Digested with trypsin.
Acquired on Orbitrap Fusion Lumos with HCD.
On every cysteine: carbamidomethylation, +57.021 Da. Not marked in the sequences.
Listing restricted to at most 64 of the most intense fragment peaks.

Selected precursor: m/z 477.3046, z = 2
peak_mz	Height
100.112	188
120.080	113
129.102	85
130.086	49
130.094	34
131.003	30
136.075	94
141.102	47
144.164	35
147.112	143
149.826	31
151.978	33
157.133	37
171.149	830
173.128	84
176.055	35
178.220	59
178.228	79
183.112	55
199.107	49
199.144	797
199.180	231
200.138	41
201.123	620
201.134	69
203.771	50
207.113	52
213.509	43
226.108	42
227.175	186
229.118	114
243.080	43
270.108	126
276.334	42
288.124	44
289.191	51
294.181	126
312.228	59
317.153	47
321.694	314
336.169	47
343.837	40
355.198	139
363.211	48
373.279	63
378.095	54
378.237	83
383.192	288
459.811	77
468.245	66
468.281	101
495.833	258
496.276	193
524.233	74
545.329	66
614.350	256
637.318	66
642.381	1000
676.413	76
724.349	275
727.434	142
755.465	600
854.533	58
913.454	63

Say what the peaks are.
y1 (147.112) | y3 (373.279) | y5 (545.329) | y6 (642.381) | y6^2+ (321.694) | y7 (755.465) | y7^2+ (378.237) | y8 (854.533) | b2 (199.144) | b3 (312.228) | y1-H2O (129.102) | y1-NH3 (130.086) | a2 (171.149) | II-CO internal (199.180) | DI-CO internal (201.123) | II internal (227.175) | DI internal (229.118) | PGD internal (270.108) | LPGD internal (383.192) | PGDII internal (496.276)

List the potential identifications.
{"VVLPGDIIK": "99%"}

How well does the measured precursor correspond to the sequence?
The mass error is -1.1 ppm, as the calculated m/z is 477.3051.